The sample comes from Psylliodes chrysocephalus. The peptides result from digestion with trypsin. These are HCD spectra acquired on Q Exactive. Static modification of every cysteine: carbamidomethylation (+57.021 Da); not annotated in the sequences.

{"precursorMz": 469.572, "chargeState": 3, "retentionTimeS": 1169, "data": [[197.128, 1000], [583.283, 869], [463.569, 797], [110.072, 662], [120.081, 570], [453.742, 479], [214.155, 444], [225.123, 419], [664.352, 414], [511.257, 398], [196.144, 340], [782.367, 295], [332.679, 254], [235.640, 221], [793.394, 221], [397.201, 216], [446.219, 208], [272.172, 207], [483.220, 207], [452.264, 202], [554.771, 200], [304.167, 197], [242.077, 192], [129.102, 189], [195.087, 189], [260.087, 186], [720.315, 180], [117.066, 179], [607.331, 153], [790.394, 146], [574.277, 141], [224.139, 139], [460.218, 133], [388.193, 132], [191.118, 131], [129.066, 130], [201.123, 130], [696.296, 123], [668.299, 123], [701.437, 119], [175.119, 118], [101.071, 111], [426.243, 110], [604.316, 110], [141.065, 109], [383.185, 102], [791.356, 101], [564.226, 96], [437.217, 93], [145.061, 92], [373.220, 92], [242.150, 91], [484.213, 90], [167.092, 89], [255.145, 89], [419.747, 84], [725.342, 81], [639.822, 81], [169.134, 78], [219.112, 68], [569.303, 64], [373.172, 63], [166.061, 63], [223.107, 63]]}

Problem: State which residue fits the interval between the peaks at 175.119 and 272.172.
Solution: It works out to 97.053, which fits proline (P) (residue mass 97.053).

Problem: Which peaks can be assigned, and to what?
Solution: 101.071 -> a1, 110.072 -> imm(H), 117.066 -> internal GS-28, 145.061 -> internal GS, 167.092 -> internal GH-28, 175.119 -> y1, 195.087 -> internal GH, 214.155 -> a2, 224.139 -> b2-18, 225.123 -> b2-17, 235.640 -> y4^2, 242.077 -> internal GSD-18, 242.150 -> b2, 255.145 -> y2-17, 260.087 -> internal GSD, 272.172 -> y2, 304.167 -> y5^2, 332.679 -> y6^2, 373.172 -> internal LGSD, 373.220 -> y3, 388.193 -> y7-18^2, 397.201 -> y7^2, 437.217 -> internal LEGH, 452.264 -> y4-18, 453.742 -> y8^2, 460.218 -> b9-18^2, 463.569 -> precursor-18^3, 483.220 -> b5-18, 511.257 -> y9^2, 554.771 -> y10^2, 574.277 -> y11-18^2, 583.283 -> y11^2, 607.331 -> y5, 639.822 -> y12^2, 664.352 -> y6, 725.342 -> b7-18, 782.367 -> b8-18, 793.394 -> y7

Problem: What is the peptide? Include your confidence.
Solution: QLGSDLEGHPTPR - 99%

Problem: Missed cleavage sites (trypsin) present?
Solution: Count: 0.

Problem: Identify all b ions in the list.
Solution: b2.

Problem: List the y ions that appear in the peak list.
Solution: y1, y2, y3, y4, y5, y6, y7, y8, y9, y10, y11 and y12.